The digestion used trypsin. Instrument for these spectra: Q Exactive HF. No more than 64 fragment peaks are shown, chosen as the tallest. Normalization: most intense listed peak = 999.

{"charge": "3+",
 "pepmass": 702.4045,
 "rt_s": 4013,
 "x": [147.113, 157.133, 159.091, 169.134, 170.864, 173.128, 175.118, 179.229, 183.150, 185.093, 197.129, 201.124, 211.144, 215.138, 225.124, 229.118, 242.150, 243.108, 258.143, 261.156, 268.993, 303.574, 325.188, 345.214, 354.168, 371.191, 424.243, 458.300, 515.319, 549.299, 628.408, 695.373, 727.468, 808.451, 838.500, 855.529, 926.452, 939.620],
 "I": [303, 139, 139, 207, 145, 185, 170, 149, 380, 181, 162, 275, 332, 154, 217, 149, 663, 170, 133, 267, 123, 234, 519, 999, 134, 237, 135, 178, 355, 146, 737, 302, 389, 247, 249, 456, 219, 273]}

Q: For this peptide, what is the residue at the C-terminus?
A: K, that is, lysine.

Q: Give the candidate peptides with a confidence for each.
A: LQEPVQLTQNVQVLGLPTK
Assignment confidence: 99%

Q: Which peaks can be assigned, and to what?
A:
m/z 147.113: y1
m/z 169.134: int PV-CO
m/z 183.150: int LP-CO
m/z 197.129: int PV
m/z 211.144: int LP
m/z 215.138: int LT
m/z 225.124: b2-NH3
m/z 242.150: b2
m/z 243.108: int QN
m/z 325.188: int PVQ
m/z 345.214: y3
m/z 354.168: b3-NH3
m/z 371.191: b3
m/z 458.300: y4
m/z 515.319: y5
m/z 549.299: b5-H2O
m/z 628.408: y6
m/z 695.373: b6
m/z 727.468: y7
m/z 808.451: b7
m/z 838.500: y8-NH3
m/z 855.529: y8

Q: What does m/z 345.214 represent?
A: The peak at m/z 345.214 is the ion y3, which here means the last 3 residues (PTK), charge 1+.

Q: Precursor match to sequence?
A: Calc. m/z 702.4037, error +1.2 ppm.

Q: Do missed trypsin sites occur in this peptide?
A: The peptide contains none.